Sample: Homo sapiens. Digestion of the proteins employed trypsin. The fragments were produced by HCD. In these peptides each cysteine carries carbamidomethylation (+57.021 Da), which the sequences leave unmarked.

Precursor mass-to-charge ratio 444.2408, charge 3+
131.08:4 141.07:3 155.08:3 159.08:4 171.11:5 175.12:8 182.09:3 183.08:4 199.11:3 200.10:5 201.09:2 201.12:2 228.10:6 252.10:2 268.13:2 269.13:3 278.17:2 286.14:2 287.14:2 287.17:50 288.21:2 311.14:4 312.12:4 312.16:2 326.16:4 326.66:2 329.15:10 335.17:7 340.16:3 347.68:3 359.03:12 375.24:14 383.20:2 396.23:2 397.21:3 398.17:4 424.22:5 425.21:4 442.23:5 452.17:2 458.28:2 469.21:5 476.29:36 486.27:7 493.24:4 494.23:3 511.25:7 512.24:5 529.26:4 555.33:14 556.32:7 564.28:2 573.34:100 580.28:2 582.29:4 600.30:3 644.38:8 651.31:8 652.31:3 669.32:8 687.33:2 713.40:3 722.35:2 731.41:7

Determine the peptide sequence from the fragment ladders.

The neutral mass of the precursor (m/z 444.2408, 3+) is 1329.701 Da.

y fragments, read from the C-terminus, starting with one water and one proton (19.018):
y1 175.12: +156.10 = R
y2 288.21: +113.09 = L/I
y3 375.24: +87.03 = S
y4 476.29: +101.05 = T
y5 573.34: +97.05 = P
y6 644.38: +71.04 = A
y7 731.41: +87.03 = S
How far from the last y ion to MH+? 599.30 = residues not identified by this step

With a proton (1.007) as the starting point, the b ladder from the N-terminus reads:
b2 200.10: +199.09 = a gap, perhaps A + Q
b3 329.15: +129.05 = E
b4 442.23: +113.08 = L/I
b6 600.30: +158.07 = a gap, perhaps A + S, or G + T
b7 687.33: +87.03 = S

Result: [199.09 Da]EL[158.07 Da]SAPTSLR, incomplete where a mass is shown. Leu and Ile weigh the same, so both are written L.

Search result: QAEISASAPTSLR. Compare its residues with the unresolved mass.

QA accounts for the 199.09 gap (calc. 199.096).
SA accounts for the 158.07 gap (calc. 158.069).
Calculated mass 1329.689 Da; observed 1329.701 Da.

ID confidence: 99%
Annotation:
m/z 175.12: y1
m/z 288.21: y2
m/z 375.24: y3
m/z 476.29: y4
m/z 573.34: y5
m/z 287.17: y5++
m/z 644.38: y6
m/z 731.41: y7
m/z 200.10: b2
m/z 329.15: b3
m/z 442.23: b4
m/z 600.30: b6
m/z 687.33: b7
m/z 458.28: y4-H2O
m/z 555.33: y5-H2O
m/z 278.17: y5-H2O++
m/z 713.40: y7-H2O
m/z 182.09: b2-H2O
m/z 183.08: b2-NH3
m/z 311.14: b3-H2O
m/z 312.12: b3-NH3
m/z 424.22: b4-H2O
m/z 425.21: b4-NH3
m/z 511.25: b5-H2O
m/z 512.24: b5-NH3
m/z 582.29: b6-H2O
m/z 669.32: b7-H2O
m/z 131.08: int SA-CO
m/z 141.07: int SA-H2O
m/z 159.08: int SA
m/z 171.11: int PT-CO
m/z 199.11: int PT
m/z 201.09: int AE
m/z 201.12: int IS
m/z 268.13: int PTS-H2O
m/z 286.14: int PTS